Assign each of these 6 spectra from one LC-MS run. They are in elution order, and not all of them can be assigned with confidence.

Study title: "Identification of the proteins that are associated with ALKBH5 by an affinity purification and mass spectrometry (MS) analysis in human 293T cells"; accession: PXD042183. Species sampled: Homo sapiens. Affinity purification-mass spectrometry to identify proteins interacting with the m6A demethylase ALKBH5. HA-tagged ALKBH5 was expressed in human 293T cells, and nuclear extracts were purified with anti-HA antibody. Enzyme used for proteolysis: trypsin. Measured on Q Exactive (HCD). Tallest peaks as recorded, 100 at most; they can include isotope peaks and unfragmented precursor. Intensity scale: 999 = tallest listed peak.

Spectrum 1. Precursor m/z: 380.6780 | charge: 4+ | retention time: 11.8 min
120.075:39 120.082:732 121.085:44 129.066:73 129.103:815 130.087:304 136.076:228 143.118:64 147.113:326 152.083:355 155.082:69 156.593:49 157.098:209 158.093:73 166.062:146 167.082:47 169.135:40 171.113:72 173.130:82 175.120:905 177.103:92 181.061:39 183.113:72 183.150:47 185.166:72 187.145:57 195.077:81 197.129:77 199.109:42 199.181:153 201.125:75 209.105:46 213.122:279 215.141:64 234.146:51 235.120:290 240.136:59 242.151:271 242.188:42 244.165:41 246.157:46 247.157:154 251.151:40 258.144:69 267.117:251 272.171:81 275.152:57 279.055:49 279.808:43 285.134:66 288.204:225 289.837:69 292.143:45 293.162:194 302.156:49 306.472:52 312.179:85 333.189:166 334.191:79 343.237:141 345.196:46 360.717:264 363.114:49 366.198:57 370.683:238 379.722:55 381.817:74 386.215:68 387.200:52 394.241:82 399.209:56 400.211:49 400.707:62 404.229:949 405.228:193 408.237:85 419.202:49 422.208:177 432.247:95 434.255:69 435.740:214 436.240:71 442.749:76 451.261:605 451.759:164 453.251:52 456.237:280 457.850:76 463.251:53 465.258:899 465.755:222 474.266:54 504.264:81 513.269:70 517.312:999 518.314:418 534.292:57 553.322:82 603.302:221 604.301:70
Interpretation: [Acetyl]-HLEM[Oxidation]NPHFGSHR
Confidence: leaning
Ions assigned: 120.082 (imm(F)), 121.085 (imm(F) 13C), 152.083 (a1), 156.593 (y2++), 158.093 (y1-NH3), 175.120 (y1), 275.152 (b2-H2O), 279.808 (y7+++), 293.162 (b2), 302.156 (y5++), 306.472 (b7+++), 312.179 (y2), 370.683 (y6++), 399.209 (y3), 419.202 (y7++), 422.208 (b3), 456.237 (y4), 603.302 (y5), 604.301 (y5 13C)

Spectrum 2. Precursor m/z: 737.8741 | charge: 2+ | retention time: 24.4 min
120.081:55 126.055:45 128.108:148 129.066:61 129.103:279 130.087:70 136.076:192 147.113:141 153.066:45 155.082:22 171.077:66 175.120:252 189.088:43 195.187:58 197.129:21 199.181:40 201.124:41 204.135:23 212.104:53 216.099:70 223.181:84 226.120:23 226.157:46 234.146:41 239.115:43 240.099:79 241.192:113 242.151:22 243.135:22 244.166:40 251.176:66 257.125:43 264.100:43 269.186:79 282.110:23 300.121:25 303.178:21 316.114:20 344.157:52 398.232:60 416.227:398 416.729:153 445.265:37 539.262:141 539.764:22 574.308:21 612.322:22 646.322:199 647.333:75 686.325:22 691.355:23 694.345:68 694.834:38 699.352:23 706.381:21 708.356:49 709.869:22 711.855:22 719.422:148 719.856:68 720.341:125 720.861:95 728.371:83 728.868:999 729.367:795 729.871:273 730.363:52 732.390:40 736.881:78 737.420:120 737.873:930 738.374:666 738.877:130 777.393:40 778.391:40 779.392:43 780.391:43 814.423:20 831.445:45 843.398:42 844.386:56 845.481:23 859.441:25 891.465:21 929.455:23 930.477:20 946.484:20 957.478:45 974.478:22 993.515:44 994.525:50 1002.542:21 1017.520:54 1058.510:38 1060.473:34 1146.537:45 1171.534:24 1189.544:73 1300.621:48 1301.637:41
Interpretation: [Acetyl]-ILEMDKEENRR
Confidence: fairly confident
Modifications: acetylation on the N-terminus; Elemental formula: C60H103N19O22S; Calculated monoisotopic mass: 1473.7246 Da; Bond coverage: 7 of 10; Protein: RNA demethylase ALKBH5 (ALKBH5, Q6P6C2); Location: 339-349; Stretches of unproven order: I1-L2, K6-E7, N9-R10
Ions assigned: 128.108 (a1), 175.120 (y1), 241.192 (a2), 243.135 (internal LE), 251.176 (b2-H2O), 269.186 (b2), 398.232 (b3), 416.227 (y6++), 416.729 (y6++ 13C), 445.265 (y3), 539.262 (y8++), 539.764 (y8++ 13C), 574.308 (y4), 686.325 (y5-NH3), 728.868 (precursor-H2O++), 729.367 (precursor-H2O++ 13C), 729.871 (precursor-H2O++ 13C2), 737.873 (precursor++), 738.374 (precursor++ 13C), 738.877 (precursor++ 13C2), 814.423 (y6-NH3), 831.445 (y6), 929.455 (y7-NH3), 946.484 (y7), 1189.544 (y9-NH3), 1300.621 (b10)

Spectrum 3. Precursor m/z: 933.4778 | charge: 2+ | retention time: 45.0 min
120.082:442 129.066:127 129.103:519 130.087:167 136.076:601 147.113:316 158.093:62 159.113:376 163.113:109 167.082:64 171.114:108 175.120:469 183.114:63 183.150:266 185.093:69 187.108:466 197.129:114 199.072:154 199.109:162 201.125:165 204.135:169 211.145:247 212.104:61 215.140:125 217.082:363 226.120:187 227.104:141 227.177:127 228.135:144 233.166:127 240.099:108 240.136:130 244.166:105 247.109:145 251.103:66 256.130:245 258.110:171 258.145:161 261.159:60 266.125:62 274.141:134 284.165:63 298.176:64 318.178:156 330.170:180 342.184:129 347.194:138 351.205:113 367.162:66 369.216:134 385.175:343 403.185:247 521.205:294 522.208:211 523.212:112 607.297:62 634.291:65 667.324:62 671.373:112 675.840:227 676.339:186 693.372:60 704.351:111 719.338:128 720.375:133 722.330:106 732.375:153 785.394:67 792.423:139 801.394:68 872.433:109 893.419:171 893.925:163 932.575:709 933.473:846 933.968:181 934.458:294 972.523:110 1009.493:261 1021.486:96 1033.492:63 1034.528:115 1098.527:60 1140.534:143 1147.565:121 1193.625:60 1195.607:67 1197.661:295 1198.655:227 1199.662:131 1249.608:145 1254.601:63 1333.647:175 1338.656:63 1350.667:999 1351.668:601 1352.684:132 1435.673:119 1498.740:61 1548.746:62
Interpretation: [Delta:H(2)C(2)]-LASAFTEEQAVLYNQR
Confidence: fairly confident
Modifications: an acetaldehyde adduct on the N-terminus; Calculated monoisotopic mass: 1864.9319 Da; Bond coverage: 7 of 15; Protein: Signal recognition particle subunit SRP68 (SRP68, Q9UHB9); Location: 221-236; Stretches of unproven order: L1-A2, E7-V11, L12-Q15
Ions assigned: 120.082 (imm(F)), 136.076 (imm(Y)), 158.093 (y1-NH3), 175.120 (y1), 183.150 (a2), 211.145 (b2), 298.176 (b3), 351.205 (b4-H2O), 369.216 (b4), 667.324 (y11-NH3++), 675.840 (y11++), 676.339 (y11++ 13C), 693.372 (y5), 933.473 (precursor++), 933.968 (precursor++ 13C), 1249.608 (y10), 1333.647 (y11-NH3), 1350.667 (y11), 1351.668 (y11 13C)

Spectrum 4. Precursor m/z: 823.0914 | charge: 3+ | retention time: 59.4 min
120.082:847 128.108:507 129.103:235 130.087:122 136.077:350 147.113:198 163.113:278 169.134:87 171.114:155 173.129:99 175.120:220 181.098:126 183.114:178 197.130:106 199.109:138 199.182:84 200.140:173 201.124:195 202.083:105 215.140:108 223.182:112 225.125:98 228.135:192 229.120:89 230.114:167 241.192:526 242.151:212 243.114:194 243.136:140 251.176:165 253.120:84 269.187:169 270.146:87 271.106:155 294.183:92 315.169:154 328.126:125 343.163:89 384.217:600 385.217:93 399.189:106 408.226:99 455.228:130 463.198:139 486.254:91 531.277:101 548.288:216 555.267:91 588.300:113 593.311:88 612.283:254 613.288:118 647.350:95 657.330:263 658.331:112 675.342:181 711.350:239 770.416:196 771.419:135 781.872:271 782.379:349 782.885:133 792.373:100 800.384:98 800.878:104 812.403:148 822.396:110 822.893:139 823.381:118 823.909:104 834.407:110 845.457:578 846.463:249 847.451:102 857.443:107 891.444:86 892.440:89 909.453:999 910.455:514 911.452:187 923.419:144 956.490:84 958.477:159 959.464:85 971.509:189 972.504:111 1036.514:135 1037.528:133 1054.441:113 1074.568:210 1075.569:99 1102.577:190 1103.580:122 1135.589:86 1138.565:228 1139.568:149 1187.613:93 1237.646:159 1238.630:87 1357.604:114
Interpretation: [Acetyl]-LLDFGSLSNLQVTQPTVGM[Oxidation]NFK
Confidence: fairly confident
Modifications: acetylation on the N-terminus and oxidation on M19; Elemental formula: C110H175N27O35S; Calculated monoisotopic mass: 2466.2465 Da; Bond coverage: 16 of 21; Protein: Small ribosomal subunit protein eS17 (RPS17, P08708); Location: 108-129; Stretches of unproven order: L1-L2, L7-L10, T13-Q14
Ions assigned: 120.082 (imm(F)), 128.108 (a1), 129.103 (y1-H2O), 130.087 (y1-NH3), 147.113 (y1), 171.114 (internal PT-CO), 173.129 (internal SL-CO), 181.098 (internal PT-H2O), 183.114 (internal SL-H2O), 199.109 (internal PT), 200.140 (internal NL-CO), 201.124 (internal SL), 202.083 (internal SN), 228.135 (internal NL), 229.120 (internal LD), 230.114 (internal TQ), 241.192 (a2), 242.151 (internal LQ), 251.176 (b2-H2O), 269.187 (b2), 294.183 (y2), 315.169 (internal LSN), 384.217 (b3), 385.217 (b3 13C), 408.226 (y3), 455.228 (y8++), 531.277 (b4), 548.288 (y5-CH4SO), 555.267 (y4), 588.300 (b5), 612.283 (y5), 613.288 (y5 13C), 647.350 (y6-CH4SO), 657.330 (b6-H2O), 658.331 (b6-H2O 13C), 675.342 (b6), 711.350 (y6), 770.416 (b7-H2O), 771.419 (b7-H2O 13C), 812.403 (y7), 845.457 (y8-CH4SO), 846.463 (y8-CH4SO 13C), 857.443 (b8-H2O), 891.444 (y8-H2O), 892.440 (y8-NH3), 909.453 (y8), 910.455 (y8 13C), 911.452 (y8 13C2), 1074.568 (y10-CH4SO), 1075.569 (y10-CH4SO 13C), 1102.577 (b10), 1103.580 (b10 13C), 1138.565 (y10), 1139.568 (y10 13C), 1237.646 (y11)

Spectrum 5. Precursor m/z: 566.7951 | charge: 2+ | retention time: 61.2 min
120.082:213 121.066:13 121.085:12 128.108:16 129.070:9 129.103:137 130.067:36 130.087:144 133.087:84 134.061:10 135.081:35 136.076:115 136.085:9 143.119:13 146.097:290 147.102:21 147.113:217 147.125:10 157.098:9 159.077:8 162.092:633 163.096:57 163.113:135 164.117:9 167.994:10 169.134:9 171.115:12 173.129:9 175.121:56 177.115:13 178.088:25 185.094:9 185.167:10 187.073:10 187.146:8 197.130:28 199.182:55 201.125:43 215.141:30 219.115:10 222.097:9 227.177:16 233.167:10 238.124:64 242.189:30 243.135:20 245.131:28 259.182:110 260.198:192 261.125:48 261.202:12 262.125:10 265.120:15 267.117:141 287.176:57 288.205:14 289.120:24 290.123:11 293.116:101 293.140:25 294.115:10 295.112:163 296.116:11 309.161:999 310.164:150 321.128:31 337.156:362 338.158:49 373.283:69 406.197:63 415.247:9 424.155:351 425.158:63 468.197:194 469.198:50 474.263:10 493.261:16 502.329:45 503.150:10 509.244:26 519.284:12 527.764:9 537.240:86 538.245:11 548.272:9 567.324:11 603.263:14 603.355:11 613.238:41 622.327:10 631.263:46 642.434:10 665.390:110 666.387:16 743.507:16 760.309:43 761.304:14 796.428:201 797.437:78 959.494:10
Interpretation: [Delta:H(2)C(2)]-FYMYEILK
Confidence: tentative
Close rivals: [Delta:H(2)C(2)]-FYMYELLK - doubtful
Mass alone cannot separate the I and L versions.
Ions assigned for the leading candidate: 120.082 (imm(F)), 121.085 (imm(F) 13C), 129.103 (y1-H2O), 130.087 (y1-NH3), 136.076 (imm(Y)), 146.097 (a1), 147.102 (a1 13C), 147.113 (y1), 199.182 (internal IL-CO), 215.141 (internal EI-CO), 227.177 (internal IL), 242.189 (y2-H2O), 243.135 (internal EI), 260.198 (y2), 261.202 (y2 13C), 265.120 (internal YE-CO), 267.117 (internal YM-CO), 293.116 (internal YE), 295.112 (internal YM), 296.116 (internal YM 13C), 309.161 (a2), 310.164 (a2 13C), 337.156 (b2), 338.158 (b2 13C), 373.283 (y3), 406.197 (internal YEI), 424.155 (internal MYE), 425.158 (internal MYE 13C), 468.197 (b3), 469.198 (b3 13C), 502.329 (y4), 519.284 (internal YEIL), 537.240 (internal MYEI), 538.245 (internal MYEI 13C), 603.263 (a4), 631.263 (b4), 665.390 (y5), 760.309 (b5), 796.428 (y6), 797.437 (y6 13C), 959.494 (y7)

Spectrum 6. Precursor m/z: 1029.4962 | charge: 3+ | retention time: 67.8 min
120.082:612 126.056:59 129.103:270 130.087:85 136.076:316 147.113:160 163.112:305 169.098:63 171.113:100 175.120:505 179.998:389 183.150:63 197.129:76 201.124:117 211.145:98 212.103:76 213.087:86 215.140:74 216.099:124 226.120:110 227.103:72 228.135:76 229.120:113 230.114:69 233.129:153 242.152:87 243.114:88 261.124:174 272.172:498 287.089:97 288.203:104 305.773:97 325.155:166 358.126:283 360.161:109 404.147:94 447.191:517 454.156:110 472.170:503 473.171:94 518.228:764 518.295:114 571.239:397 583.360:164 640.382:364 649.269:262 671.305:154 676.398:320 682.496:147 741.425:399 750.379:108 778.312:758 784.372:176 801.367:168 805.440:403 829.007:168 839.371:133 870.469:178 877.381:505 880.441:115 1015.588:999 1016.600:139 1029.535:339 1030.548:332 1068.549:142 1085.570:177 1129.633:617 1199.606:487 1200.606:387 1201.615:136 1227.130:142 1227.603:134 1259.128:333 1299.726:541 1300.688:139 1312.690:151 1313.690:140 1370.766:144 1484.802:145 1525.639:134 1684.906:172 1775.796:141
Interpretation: [Acetyl]-EDANVFASAM[Oxidation]MHALEVLNSQETGPTLPR
Confidence: doubtful
Close rivals: [Acetyl]-EDANVFASAMM[Oxidation]HALEVLNSQETGPTLPR - doubtful
The peaks do not settle the modification site.
Ions assigned for the leading candidate: 120.082 (imm(F)), 175.120 (y1), 212.103 (internal ASA-H2O), 230.114 (internal ASA), 272.172 (y2), 287.089 (b2), 358.126 (b3), 454.156 (b4-H2O), 472.170 (b4), 473.171 (b4 13C), 571.239 (b5), 583.360 (y5), 640.382 (y6), 741.425 (y7), 870.469 (y8), 1068.549 (y10-NH3), 1085.570 (y10), 1199.606 (y11), 1200.606 (y11 13C), 1201.615 (y11 13C2), 1312.690 (y12), 1313.690 (y12 13C)